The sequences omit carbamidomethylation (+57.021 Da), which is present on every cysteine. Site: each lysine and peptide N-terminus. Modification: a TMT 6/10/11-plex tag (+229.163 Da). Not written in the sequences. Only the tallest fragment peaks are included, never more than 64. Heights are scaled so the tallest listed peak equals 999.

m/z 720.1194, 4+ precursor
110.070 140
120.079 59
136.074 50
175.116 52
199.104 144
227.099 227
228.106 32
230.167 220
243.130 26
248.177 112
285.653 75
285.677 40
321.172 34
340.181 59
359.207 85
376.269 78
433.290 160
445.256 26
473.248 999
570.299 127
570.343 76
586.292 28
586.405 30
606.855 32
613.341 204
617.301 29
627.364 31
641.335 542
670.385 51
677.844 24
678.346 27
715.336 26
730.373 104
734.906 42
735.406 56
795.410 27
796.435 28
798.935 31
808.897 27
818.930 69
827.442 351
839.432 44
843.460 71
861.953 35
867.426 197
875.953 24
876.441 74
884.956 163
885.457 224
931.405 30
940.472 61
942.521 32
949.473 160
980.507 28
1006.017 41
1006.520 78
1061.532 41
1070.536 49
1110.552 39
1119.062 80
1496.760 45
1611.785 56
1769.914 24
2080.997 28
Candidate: ENPAPELEN[Deamidated]GQEQLRVICHGK
Confidence: 99%
Modifications: deamidation on N9 | Calculated monoisotopic mass: 2876.4856 Da | Share of listed intensity explained: 85% | Protein's organism: Mus musculus | Neutral mass: 2876.448 Da | Order not fixed by the main ion series: Q13-R15
Fragment ions:
473.248,b_2
641.335,b_4
827.442,y_12^2
227.099,int(PE)
885.457,y_13^2+i
230.167,tag ion
613.341,a_4
867.426,b_6
884.956,y_13^2
949.473,y_14^2
433.290,y_2
199.104,int(PE-28)
110.070,immonium H
570.299,b_3
730.373,y_4
359.207,b_1
1119.062,y_17^2
376.269,y_1
1006.520,y_15^2+i
570.343,y_3
876.441,y_13-17^2
843.460,y_5
818.930,y_12-17^2
940.472,y_14-18^2
340.181,int(PEL)
735.406,y_10^2+i
670.385,y_9^2
1070.536,y_16^2
839.432,a_6
734.906,y_10^2
1061.532,y_16-18^2
1006.017,y_15^2
285.677,y_3^2
1110.552,y_17-17^2
942.521,y_6
798.935,y_11^2
980.507,b_7
445.256,a_2
243.130,int(EL)
875.953,y_13-18^2

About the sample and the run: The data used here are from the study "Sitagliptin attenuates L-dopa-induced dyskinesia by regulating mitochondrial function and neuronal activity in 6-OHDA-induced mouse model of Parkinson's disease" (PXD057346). Derived from Mus musculus. Sample conditions: run type: fraction series; material: striatum; mixed conditions: vehicle + L-dopa and sitagliptin + L-dopa; fraction: fraction 09. Proteins were subjected to digestion with trypsin. The peptide ions were fragmented by HCD; the mass spectrometer was Orbitrap Exploris 240.